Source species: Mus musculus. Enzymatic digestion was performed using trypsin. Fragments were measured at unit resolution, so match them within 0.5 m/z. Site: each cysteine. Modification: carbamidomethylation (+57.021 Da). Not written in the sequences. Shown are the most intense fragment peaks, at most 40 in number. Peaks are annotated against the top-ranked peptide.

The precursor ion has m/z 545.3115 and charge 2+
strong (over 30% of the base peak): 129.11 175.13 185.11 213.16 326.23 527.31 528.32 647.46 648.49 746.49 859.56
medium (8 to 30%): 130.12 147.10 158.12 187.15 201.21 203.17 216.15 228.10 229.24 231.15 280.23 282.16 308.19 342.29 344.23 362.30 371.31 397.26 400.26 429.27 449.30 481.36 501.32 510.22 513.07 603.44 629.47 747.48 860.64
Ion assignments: 647.46 is y6; 746.49 is y7; 129.11 is y1-H2O; 213.16 is b2-H2O; 326.23 is b3-H2O; 859.56 is y8; 648.49 is y6 isotope; 231.15 is b2; 147.10 is y1; 860.64 is y8 isotope; 344.23 is b3; 747.48 is y7 isotope; 362.30 is y3; 203.17 is a2; 449.30 is y4
Best hit: ETLVTPSSKK
P(correct): 0.99
Chemical formula: C47H84N12O17
Monoisotopic mass: 1088.6077 Da
Error: +0.6 ppm
Cleavages seen: 6 of 9
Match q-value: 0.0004
Order taken from the database: E1-T2, T5-P6, S8-K9